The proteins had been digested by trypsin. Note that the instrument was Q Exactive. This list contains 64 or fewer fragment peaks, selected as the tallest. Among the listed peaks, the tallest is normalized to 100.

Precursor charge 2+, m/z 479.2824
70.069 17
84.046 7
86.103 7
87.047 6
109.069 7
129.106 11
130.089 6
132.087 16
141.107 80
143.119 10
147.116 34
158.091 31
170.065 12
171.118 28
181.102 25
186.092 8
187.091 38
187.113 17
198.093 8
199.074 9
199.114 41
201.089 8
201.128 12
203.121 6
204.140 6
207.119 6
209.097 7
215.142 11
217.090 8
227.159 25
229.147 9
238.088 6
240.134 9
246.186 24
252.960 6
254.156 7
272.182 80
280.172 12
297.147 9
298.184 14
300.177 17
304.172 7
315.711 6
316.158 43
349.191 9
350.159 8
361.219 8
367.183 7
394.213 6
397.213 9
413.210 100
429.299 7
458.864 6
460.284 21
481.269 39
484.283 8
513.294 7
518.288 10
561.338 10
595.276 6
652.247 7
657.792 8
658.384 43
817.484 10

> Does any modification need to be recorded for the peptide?
Negative.

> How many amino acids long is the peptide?
Number of residues: 8.

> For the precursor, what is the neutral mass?
It comes to 956.550 Da, via (m/z − 1.00728) × 2.

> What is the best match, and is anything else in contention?
LWPTVDVK (99%)

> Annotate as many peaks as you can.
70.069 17 Imm-P
84.046 7 unassigned
86.103 7 unassigned
87.047 6 unassigned
109.069 7 unassigned
129.106 11 y1-H2O
130.089 6 y1-NH3
132.087 16 unassigned
141.107 80 unassigned
143.119 10 unassigned
147.116 34 y1
158.091 31 unassigned
170.065 12 unassigned
171.118 28 unassigned
181.102 25 unassigned
186.092 8 unassigned
187.091 38 unassigned
187.113 17 unassigned
198.093 8 unassigned
199.074 9 unassigned
199.114 41 unassigned
201.089 8 unassigned
201.128 12 unassigned
203.121 6 unassigned
204.140 6 unassigned
207.119 6 unassigned
209.097 7 unassigned
215.142 11 unassigned
217.090 8 unassigned
227.159 25 unassigned
229.147 9 unassigned
238.088 6 unassigned
240.134 9 unassigned
246.186 24 y2
252.960 6 unassigned
254.156 7 unassigned
272.182 80 a2
280.172 12 int PTV-H2O
297.147 9 unassigned
298.184 14 int PTV
300.177 17 b2
304.172 7 unassigned
315.711 6 unassigned
316.158 43 int TVD
349.191 9 unassigned
350.159 8 unassigned
361.219 8 y3
367.183 7 unassigned
394.213 6 unassigned
397.213 9 unassigned
413.210 100 int PTVD
429.299 7 unassigned
458.864 6 unassigned
460.284 21 y4
481.269 39 unassigned
484.283 8 unassigned
513.294 7 unassigned
518.288 10 unassigned
561.338 10 y5
595.276 6 unassigned
652.247 7 unassigned
657.792 8 unassigned
658.384 43 y6
817.484 10 unassigned

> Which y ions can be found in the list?
y1, y2, y3, y4, y5 and y6.